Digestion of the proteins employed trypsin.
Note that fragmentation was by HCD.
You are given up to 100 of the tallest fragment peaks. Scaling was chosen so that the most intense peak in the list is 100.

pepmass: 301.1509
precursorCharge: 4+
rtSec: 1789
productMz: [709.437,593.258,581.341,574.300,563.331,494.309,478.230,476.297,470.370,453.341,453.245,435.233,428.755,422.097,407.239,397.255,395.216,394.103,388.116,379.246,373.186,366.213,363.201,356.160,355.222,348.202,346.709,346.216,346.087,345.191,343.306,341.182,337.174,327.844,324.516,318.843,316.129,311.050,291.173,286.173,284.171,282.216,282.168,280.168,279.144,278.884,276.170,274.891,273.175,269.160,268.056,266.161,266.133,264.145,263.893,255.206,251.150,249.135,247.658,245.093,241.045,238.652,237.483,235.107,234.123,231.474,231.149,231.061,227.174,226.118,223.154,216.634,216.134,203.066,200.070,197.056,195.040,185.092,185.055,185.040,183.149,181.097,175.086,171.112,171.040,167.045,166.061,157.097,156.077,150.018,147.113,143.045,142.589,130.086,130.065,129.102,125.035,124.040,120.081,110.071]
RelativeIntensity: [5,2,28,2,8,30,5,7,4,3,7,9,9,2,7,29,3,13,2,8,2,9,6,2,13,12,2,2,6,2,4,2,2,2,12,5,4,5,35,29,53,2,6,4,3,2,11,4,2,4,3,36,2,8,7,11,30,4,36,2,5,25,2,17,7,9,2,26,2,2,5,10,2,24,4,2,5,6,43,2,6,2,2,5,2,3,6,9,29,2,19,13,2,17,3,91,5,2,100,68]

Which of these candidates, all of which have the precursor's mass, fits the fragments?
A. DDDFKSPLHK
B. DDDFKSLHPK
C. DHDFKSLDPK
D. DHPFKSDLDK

Answer: A

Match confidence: 99%
Annotation: 147.113 is y1; 284.171 is y2; 142.589 is y2++; 397.255 is y3; 494.309 is y4; 247.658 is y4++; 581.341 is y5; 291.173 is y5++; 709.437 is y6; 355.222 is y6++; 428.755 is y7++; 286.173 is y7+++; 324.516 is y8+++; 231.061 is b2; 346.087 is b3; 129.102 is y1-H2O; 130.086 is y1-NH3; 266.161 is y2-H2O; 379.246 is y3-H2O; 476.297 is y4-H2O; 563.331 is y5-H2O; 282.168 is y5-H2O++; 346.216 is y6-H2O++; 346.709 is y6-NH3++; 203.066 is a2; 157.097 is int SP-CO; 185.092 is int SP; 216.134 is int KS; 223.154 is int LH-CO; 251.150 is int LH; 276.170 is int FK; 345.191 is int FKS-H2O; 348.202 is int PLH; 363.201 is int FKS; 435.233 is int SPLH; 478.230 is int DFKS; 110.071 is Imm-H; 120.081 is Imm-F